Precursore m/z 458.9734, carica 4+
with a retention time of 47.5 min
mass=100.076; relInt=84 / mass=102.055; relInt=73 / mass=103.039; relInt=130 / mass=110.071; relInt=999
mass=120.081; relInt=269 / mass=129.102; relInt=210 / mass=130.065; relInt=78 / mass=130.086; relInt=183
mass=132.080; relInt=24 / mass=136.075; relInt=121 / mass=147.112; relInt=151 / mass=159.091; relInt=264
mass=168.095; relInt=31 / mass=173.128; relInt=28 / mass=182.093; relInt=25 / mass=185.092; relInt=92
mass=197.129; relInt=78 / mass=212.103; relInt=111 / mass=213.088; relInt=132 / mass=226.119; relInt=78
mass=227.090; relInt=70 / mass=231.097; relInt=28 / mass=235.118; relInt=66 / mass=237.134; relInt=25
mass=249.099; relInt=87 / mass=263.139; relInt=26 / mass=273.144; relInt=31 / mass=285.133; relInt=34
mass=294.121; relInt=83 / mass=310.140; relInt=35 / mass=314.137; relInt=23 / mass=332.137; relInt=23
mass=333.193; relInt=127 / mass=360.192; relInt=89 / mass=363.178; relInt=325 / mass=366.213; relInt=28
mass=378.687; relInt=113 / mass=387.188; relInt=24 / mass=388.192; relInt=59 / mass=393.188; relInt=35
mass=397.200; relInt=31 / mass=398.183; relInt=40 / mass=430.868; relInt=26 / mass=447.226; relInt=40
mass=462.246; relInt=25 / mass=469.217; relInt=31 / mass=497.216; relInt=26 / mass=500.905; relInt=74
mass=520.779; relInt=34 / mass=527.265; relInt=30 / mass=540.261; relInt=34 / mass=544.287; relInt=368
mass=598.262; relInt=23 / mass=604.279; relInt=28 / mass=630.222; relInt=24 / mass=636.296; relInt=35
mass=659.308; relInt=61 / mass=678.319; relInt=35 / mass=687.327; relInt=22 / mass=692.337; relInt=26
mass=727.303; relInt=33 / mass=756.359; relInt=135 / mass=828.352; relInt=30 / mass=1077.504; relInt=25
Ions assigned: {"102.055": "imm E", "110.071": "imm H", "120.081": "imm F", "129.102": "y(1)-H2O", "130.086": "y(1)-NH3", "147.112": "y(1)", "159.091": "imm W", "182.093": "b(3)++", "185.092": "PD-CO internal", "212.103": "PN internal", "213.088": "PD internal", "226.119": "b(2)", "231.097": "TE internal", "235.118": "HP internal", "237.134": "HV internal", "273.144": "b(5)-H2O++", "285.133": "FH internal", "310.140": "PDP internal", "333.193": "y(2)", "363.178": "b(3)", "378.687": "y(6)++", "388.192": "b(7)-H2O++", "397.200": "b(7)++", "398.183": "PNW internal", "462.246": "b(4)", "497.216": "FHPD internal", "500.905": "b(13)+++", "527.265": "y(4)-NH3", "544.287": "y(4)", "636.296": "b(11)-H2O++", "659.308": "y(5)", "692.337": "b(6)", "756.359": "y(6)", "1077.504": "b(9)"}
Match: PQHVTETFHPDPNWK, 0.99
Elemental formula: C84H117N23O24; Calculated monoisotopic mass: 1831.8642 Da; Share of listed intensity explained: 75%; Bond coverage: 10 of 14; Protein: TNF receptor-associated factor 4 (TRAF4, Q9BUZ4); Residues: 401-415; Protein's organism: Homo sapiens; Measured neutral mass: 1831.864 Da

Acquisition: Species: Homo sapiens. Conditions of this sample: method: Q Exactive, LC-MS/MS. Proteolysis was carried out with trypsin. Peptide fragmentation: HCD.